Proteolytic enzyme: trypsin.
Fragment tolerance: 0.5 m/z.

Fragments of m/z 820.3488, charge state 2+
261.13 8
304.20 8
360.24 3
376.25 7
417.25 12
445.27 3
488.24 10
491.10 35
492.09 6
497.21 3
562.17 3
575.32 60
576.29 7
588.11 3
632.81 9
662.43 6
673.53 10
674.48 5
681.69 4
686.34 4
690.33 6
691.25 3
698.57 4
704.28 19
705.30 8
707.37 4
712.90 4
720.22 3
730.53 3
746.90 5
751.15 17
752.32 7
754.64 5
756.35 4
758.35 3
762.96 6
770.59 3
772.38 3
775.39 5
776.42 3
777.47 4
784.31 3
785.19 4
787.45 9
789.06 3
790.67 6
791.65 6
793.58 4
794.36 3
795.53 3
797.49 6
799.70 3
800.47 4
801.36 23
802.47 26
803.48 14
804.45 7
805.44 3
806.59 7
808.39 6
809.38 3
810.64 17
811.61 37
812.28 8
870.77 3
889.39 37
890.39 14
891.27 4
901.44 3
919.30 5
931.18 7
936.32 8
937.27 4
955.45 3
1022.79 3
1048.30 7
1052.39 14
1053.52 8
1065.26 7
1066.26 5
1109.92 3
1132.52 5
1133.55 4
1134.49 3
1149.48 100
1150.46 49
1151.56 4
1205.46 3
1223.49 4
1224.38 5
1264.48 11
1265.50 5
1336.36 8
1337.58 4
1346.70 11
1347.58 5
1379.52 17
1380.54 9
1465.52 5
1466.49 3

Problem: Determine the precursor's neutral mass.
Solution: Take the m/z, subtract 1.00728, multiply what remains by 2, and you get 1638.683 Da.

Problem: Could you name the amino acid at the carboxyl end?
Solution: That is arginine (R).

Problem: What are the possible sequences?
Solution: MEDDPYANESAIER
ID confidence: 99%

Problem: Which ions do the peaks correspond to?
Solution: 261.13 [b2+], 304.20 [y2+], 417.25 [y3+], 488.24 [y4+], 491.10 [b4+], 492.09 [b4+ isotope], 575.32 [y5+], 576.29 [y5+ isotope], 588.11 [b5+], 632.81 [y11++], 686.34 [y6-H2O+], 704.28 [y6+], 705.30 [y6+ isotope], 751.15 [b6+], 752.32 [b6+ isotope], 801.36 [y7-NH3+], 811.61 [prec-H2O++], 889.39 [y8+], 890.39 [y8+ isotope], 919.30 [b8-NH3+], 936.32 [b8+], 937.27 [b8+ isotope], 1048.30 [b9-NH3+], 1052.39 [y9+], 1053.52 [y9+ isotope], 1065.26 [b9+], 1066.26 [b9+ isotope], 1132.52 [y10-NH3+], 1133.55 [y10-NH3+ isotope], 1149.48 [y10+], 1150.46 [y10+ isotope], 1205.46 [b11-H2O+], 1223.49 [b11+], 1264.48 [y11+], 1265.50 [y11+ isotope], 1379.52 [y12+], 1380.54 [y12+ isotope], 1465.52 [b13+], 1466.49 [b13+ isotope]

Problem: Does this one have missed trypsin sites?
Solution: Count: 0.

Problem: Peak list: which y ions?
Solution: y2, y3, y4, y5, y6, y8, y9, y10, y11 and y12.

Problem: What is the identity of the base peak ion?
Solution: m/z 1149.48 = y10+; the last 10 residues (PYANESAIER), charge 1+.